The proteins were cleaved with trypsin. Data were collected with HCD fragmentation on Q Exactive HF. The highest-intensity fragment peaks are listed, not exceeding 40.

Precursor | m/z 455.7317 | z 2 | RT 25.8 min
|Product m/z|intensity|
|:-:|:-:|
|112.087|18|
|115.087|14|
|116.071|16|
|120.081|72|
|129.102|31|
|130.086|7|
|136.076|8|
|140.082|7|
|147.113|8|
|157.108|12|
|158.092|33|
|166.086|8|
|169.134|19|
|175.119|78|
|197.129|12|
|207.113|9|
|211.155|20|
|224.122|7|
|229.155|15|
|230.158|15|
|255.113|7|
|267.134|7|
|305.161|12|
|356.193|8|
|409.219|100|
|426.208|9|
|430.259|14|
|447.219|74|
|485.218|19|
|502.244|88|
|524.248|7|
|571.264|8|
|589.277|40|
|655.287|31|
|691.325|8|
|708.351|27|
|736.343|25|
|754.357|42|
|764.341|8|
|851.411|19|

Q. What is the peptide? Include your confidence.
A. RVMDSFR
How sure: almost certain, 99%

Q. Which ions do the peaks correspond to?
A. 175.119 = y1 +R; 409.219 = y3 +SF; 524.248 = y4 +D; 655.287 = y5 +M; 754.357 = y6 +V; 502.244 = b4; 589.277 = b5 +S; 736.343 = b6 +F; 157.108 = y1-H2O; 158.092 = y1-NH3; 305.161 = y2-NH3; 485.218 = b4-NH3; 571.264 = b5-H2O; 708.351 = a6; 447.219 = parent-NH3^2; 112.087 = immonium R-NH3; 120.081 = immonium F

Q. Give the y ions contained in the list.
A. y1, y3, y4, y5 and y6.

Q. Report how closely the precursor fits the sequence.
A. We calculate m/z 455.7318, so the error is -0.2 ppm.

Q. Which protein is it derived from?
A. PsbP domain-containing protein 1, chloroplastic (PPD1, O23403, Arabidopsis thaliana), residues 277 to 283.